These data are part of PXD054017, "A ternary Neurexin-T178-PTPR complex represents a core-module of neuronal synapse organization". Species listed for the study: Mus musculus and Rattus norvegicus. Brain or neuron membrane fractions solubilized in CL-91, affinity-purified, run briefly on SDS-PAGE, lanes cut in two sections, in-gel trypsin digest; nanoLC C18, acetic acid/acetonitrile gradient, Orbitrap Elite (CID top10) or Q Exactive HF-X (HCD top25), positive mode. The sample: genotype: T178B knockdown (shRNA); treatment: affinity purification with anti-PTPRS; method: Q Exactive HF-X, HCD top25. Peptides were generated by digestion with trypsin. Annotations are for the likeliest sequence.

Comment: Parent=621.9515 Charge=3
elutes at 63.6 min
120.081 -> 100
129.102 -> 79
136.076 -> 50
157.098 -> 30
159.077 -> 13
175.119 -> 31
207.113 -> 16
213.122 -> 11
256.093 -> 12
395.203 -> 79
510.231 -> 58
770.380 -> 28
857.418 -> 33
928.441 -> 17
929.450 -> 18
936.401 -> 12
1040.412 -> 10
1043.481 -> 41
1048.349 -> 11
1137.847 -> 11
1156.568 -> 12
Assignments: 175.119 y1 | 395.203 y3 | 510.231 y4 | 770.380 y6 | 857.418 y7 | 928.441 y8 | 1043.481 y9 | 1156.568 y10 | 157.098 b2 | 936.401 b9 | 129.102 a2 | 159.077 internal AS | 120.081 imm(F) | 136.076 imm(Y) | 929.450 y8 isotope
Best hit: GVEGSDYIN[Deamidated]ASFIDGYR (prob. 50%); alternatively GVEGSDYIN[Deamidated]ASFLDGYR (prob. 50%)
Measured neutral mass: 1862.833 Da